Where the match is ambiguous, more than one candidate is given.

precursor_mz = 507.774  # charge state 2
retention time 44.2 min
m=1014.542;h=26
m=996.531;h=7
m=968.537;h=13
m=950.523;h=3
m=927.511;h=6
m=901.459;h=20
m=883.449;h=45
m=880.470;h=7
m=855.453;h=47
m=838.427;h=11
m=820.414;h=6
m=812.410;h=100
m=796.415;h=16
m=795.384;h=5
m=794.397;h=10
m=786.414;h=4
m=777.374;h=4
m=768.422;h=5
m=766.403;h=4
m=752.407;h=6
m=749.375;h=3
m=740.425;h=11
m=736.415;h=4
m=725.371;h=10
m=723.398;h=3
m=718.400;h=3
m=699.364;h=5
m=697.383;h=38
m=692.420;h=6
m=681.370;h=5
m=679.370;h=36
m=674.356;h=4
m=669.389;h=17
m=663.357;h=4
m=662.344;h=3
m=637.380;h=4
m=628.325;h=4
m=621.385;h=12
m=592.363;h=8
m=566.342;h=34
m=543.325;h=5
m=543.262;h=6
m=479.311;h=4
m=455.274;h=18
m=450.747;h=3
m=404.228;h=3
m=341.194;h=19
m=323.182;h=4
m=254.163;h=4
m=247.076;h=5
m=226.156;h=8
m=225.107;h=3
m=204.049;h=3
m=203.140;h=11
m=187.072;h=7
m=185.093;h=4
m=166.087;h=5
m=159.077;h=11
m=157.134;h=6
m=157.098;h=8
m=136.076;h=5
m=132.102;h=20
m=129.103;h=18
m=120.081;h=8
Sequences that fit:
#1 SPRPKMDAI [99%]
Modifications: none
Chemical formula: C43H75N13O13S
Monoisotopic mass: 1013.5328 Da
Explained intensity: 64%
Species: Homo sapiens
Neutral mass: 1013.533 Da
Order taken from the database: P4-K5
Fragment annotation: 812.410 = b7; 855.453 = a8; 883.449 = b8; 697.383 = b6; 679.370 = b6-18; 566.342 = b5; 1014.542 = prec; 132.102 = y1; 341.194 = b3; 669.389 = a6; 203.140 = y2; 159.077 = internal DA-28; 794.397 = b7-18; 157.098 = a2; 226.156 = internal PK; 187.072 = internal DA; 543.262 = internal PKMDA; 927.511 = y8; 247.076 = internal MD; 795.384 = b7-17; 185.093 = b2; 254.163 = internal PR; 479.311 = internal PRPK; 674.356 = y6; 323.182 = b3-18

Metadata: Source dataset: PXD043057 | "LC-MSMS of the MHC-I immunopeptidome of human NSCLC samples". Organism(s): Homo sapiens. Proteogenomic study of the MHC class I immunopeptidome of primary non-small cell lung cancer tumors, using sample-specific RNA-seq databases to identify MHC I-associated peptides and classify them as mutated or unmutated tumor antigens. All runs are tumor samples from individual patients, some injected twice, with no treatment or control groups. Recorded for this sample: material: lung tumor tissue; clinical group: non-small cell lung carcinoma; extract: MHC class I immunoprecipitation (W6/32), eluted peptides. No protease digestion was performed before the peptides were measured. MS used: orbitrap.